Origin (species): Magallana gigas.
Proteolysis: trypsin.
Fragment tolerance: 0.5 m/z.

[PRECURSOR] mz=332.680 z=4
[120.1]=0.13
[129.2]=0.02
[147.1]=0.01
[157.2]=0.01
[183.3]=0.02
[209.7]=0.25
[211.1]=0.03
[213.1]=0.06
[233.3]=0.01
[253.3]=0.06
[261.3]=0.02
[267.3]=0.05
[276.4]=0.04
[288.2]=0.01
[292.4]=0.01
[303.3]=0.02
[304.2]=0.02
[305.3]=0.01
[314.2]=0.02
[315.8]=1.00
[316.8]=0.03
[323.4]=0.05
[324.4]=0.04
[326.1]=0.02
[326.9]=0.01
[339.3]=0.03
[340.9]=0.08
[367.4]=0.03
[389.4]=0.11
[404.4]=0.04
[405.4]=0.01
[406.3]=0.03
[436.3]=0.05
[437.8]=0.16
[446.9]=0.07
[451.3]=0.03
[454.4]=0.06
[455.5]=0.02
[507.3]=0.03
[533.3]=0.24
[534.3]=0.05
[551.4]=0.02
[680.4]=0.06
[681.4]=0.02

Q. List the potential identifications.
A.
* EVKPPFPDDKR (prob. 99%)

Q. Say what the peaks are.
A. 120.1 [imm(F)], 209.7 [y3++], 276.4 [b5++], 315.8 [y5++], 339.3 [b3-H2O+], 340.9 [b6-H2O++], 389.4 [y6++ or b7-H2O++], 436.3 [b4-H2O+], 437.8 [y7++], 454.4 [b4+], 455.5 [b4+ M+1], 533.3 [y4+], 680.4 [b6-H2O+], 681.4 [b6-H2O+ M+1]

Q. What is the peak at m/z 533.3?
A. Ion y4+ is the peak at m/z 533.3: the last 4 residues (DDKR), charge 1+.

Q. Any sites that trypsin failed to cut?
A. Missed cleavages: 1; C-terminal to K10.

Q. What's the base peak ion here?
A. At m/z 315.8 the ion is y5++, which denotes the last 5 residues (PDDKR), charge 2+.

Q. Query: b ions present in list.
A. b4 and b5.